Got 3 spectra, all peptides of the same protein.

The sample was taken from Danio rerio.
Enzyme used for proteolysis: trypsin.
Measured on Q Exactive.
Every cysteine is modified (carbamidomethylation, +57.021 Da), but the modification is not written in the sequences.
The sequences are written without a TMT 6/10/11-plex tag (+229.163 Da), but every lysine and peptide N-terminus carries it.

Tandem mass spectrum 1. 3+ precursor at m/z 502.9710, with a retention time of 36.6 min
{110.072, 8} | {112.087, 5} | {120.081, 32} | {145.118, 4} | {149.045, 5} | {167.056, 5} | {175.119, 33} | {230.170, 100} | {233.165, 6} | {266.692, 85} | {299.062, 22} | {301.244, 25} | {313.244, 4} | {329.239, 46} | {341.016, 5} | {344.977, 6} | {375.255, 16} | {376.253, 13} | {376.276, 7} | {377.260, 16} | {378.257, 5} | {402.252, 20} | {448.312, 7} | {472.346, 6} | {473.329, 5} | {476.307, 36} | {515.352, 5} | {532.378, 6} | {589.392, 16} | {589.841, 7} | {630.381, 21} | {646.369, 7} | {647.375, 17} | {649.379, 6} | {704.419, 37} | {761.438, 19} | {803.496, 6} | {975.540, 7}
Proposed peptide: VFLDGVDKR, secure
Identified fragments:
{110.072, 8} <none> | {112.087, 5} <immonium R-NH3> | {120.081, 32} <immonium F> | {145.118, 4} <none> | {149.045, 5} <none> | {167.056, 5} <none> | {175.119, 33} <y1> | {230.170, 100} <cleaved tag> | {233.165, 6} <none> | {266.692, 85} <y2^2> | {299.062, 22} <none> | {301.244, 25} <a1> | {313.244, 4} <none> | {329.239, 46} <b1> | {341.016, 5} <none> | {344.977, 6} <none> | {375.255, 16} <none> | {376.253, 13} <none> | {376.276, 7} <none> | {377.260, 16} <none> | {378.257, 5} <none> | {402.252, 20} <y5^2> | {448.312, 7} <a2> | {472.346, 6} <none> | {473.329, 5} <none> | {476.307, 36} <b2> | {515.352, 5} <y2-NH3> | {532.378, 6} <y2> | {589.392, 16} <b3> | {589.841, 7} <y8^2> | {630.381, 21} <y3-NH3> | {646.369, 7} <none> | {647.375, 17} <none> | {649.379, 6} <none> | {704.419, 37} <b4> | {761.438, 19} <b5> | {803.496, 6} <y5> | {975.540, 7} <b7>

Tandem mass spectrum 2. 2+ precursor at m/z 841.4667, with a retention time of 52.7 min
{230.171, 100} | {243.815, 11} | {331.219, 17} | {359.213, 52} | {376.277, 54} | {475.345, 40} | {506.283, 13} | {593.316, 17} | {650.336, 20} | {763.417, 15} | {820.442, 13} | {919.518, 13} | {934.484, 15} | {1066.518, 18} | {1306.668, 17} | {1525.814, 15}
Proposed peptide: EFSGLGNCLVK, secure
Identified fragments:
{230.171, 100} <cleaved tag> | {243.815, 11} <none> | {331.219, 17} <a1> | {359.213, 52} <b1> | {376.277, 54} <y1> | {475.345, 40} <y2> | {506.283, 13} <b2> | {593.316, 17} <b3> | {650.336, 20} <b4> | {763.417, 15} <b5> | {820.442, 13} <b6> | {919.518, 13} <y6> | {934.484, 15} <b7> | {1066.518, 18} <none> | {1306.668, 17} <b10> | {1525.814, 15} <none>

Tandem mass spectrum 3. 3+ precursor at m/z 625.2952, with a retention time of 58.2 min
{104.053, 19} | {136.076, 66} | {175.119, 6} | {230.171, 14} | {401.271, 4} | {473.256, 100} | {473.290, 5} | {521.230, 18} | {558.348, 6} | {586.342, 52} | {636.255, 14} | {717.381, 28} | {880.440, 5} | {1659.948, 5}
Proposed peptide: GADIMYSGTIDCWR, secure
Identified fragments:
{104.053, 19} <immonium M> | {136.076, 66} <immonium Y> | {175.119, 6} <y1> | {230.171, 14} <cleaved tag> | {401.271, 4} <none> | {473.256, 100} <b3> | {473.290, 5} <none> | {521.230, 18} <y3> | {558.348, 6} <a4> | {586.342, 52} <b4> | {636.255, 14} <y4> | {717.381, 28} <b5> | {880.440, 5} <b6> | {1659.948, 5} <none>

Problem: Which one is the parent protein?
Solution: ADP/ATP translocase (slc25a5, Q8JHI0).

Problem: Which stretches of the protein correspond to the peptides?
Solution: VFLDGVDKR (98-106), EFSGLGNCLVK (153-163), GADIMYSGTIDCWR (246-259).

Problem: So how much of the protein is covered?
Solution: Coverage 11% (34/298 residues).